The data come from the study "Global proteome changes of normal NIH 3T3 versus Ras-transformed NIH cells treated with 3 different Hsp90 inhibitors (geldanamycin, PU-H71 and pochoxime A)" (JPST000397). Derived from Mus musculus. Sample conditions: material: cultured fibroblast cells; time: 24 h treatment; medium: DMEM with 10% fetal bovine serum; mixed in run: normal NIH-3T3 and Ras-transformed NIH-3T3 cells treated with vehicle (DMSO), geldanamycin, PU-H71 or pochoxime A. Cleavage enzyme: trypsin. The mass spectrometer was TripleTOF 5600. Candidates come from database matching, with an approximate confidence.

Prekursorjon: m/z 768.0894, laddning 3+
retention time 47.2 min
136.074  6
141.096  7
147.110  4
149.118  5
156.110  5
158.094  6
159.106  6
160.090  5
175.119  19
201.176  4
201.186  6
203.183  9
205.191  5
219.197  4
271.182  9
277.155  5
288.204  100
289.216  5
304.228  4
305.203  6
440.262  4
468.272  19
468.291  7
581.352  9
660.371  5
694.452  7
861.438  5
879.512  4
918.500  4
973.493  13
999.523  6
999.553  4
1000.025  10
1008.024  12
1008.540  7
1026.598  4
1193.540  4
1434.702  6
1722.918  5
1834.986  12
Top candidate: (itraq8)-YILQGFFRPSETVGDLR (99%)
Modified residues: an iTRAQ 8-plex tag on the N-terminus; Precursor mass error: +1.7 ppm; Intensity explained: 67%; Protein match: Tether containing UBX domain for GLUT4 (Aspscr1, Q8VBT9); Location: 397-413; Taxon: Mus musculus; Measured neutral mass: 2301.246 Da
Peak identities:
  136.07 imm. Y
  158.09 y_1-NH3
  175.12 y_1
  271.18 y_2-NH3
  288.20 y_2
  468.27 b_1
  581.35 b_2
  660.37 y_6
  694.45 b_3
  861.44 y_15²⁺
  879.51 b_5
  973.49 y_9
  999.52 b_15-NH3²⁺
  1000.03 b_15-NH3²⁺ 13C
  1008.02 b_15²⁺
  1026.60 b_6
  1834.99 y_16